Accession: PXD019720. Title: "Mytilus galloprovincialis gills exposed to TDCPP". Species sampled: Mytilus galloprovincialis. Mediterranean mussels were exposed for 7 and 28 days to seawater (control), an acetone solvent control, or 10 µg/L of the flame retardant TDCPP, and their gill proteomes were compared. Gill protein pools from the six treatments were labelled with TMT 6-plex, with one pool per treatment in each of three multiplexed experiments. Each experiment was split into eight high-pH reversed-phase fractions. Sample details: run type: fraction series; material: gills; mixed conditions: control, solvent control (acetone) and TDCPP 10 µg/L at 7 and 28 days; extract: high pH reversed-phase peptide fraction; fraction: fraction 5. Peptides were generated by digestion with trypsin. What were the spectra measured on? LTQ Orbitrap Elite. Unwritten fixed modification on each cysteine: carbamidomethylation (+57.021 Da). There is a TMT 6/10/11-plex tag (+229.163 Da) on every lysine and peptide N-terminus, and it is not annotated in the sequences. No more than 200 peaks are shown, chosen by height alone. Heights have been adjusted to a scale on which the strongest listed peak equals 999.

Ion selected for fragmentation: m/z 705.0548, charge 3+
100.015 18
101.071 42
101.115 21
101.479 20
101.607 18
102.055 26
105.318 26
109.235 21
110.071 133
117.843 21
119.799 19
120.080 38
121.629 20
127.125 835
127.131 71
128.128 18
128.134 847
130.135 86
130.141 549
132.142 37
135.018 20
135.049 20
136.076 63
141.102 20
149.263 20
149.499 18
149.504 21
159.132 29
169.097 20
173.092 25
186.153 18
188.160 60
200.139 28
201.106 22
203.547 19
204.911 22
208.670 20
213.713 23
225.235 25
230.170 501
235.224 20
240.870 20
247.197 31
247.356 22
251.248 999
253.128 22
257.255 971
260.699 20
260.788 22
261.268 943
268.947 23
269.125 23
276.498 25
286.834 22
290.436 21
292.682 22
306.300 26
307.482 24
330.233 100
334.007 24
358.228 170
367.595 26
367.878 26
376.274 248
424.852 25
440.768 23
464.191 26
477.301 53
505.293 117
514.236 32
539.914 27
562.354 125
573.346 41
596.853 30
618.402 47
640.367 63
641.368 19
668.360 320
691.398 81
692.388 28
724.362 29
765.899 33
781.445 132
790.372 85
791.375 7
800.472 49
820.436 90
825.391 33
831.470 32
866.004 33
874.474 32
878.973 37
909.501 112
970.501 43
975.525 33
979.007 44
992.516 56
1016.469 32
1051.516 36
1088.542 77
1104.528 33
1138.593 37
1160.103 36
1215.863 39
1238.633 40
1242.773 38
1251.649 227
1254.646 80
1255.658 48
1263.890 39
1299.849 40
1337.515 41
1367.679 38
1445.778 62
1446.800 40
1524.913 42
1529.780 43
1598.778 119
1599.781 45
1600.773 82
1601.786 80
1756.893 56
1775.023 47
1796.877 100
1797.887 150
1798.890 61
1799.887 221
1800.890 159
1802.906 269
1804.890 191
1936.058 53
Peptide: QFYIQVEREEWK, 0.99
Calculated monoisotopic mass: 2112.1410 Da | Precursor mass error: +0.8 ppm | Share of listed intensity explained: 39% | Cleavages seen: 9 of 11 | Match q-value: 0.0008 | Protein: RNA helicase (MGAL_10B032389, A0A8B6F7Z1) | Residues: 401-412 | Taxon: Mytilus galloprovincialis | Precursor neutral mass: 2112.143 Da
Labelled peaks:
mz,ion
101.071,imm(Q)
102.055,imm(E)
120.080,imm(F)
127.125,reporter ion
127.131,reporter ion
128.128,reporter ion
128.134,reporter ion
130.135,reporter ion
130.141,reporter ion
136.076,imm(Y)
230.170,tag ion
330.233,a1
358.228,b1
376.274,y1
477.301,a2
505.293,b2
562.354,y2
640.367,a3
641.368,a3 M+1
668.360,b3
691.398,y3
781.445,b4
820.436,y4
909.501,b5
1088.542,y6-NH3
1445.778,y9